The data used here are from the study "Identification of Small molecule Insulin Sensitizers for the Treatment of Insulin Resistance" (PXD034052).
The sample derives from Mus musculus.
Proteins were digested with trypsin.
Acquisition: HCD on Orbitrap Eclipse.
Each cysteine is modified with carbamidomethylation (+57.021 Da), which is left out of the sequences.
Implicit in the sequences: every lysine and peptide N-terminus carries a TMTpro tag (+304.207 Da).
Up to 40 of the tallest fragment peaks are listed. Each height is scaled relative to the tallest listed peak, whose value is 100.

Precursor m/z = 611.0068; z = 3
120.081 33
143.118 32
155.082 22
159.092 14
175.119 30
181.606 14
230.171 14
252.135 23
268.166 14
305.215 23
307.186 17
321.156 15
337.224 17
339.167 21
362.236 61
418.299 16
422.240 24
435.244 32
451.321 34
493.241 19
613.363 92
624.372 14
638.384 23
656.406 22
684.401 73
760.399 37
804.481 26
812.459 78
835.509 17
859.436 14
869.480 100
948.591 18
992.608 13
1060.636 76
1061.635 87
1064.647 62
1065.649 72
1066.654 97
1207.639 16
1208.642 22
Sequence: GPPGAQGPPGSPGPLGIA (90%)
Theoretical neutral mass: 1829.9960 Da; Intensity explained: 42%; From protein: Collagen alpha-1(III) chain (Col3a1, P08121); Location: 932-949; Organism: Mus musculus; Precursor neutral mass: 1829.999 Da; Peptide ends: one end was not made by the enzyme
Fragment ions:
b7	869.480
b4	613.363
b6	812.459
b5	684.401
b1	362.236
internal PGPLG	422.240
intact tag	305.215
internal PPG	252.135
b11 isotope	1208.642
a5	656.406
internal PPGS	339.167
internal PPGSPG	493.241
b11	1207.639
y7	624.372
internal GPL	268.166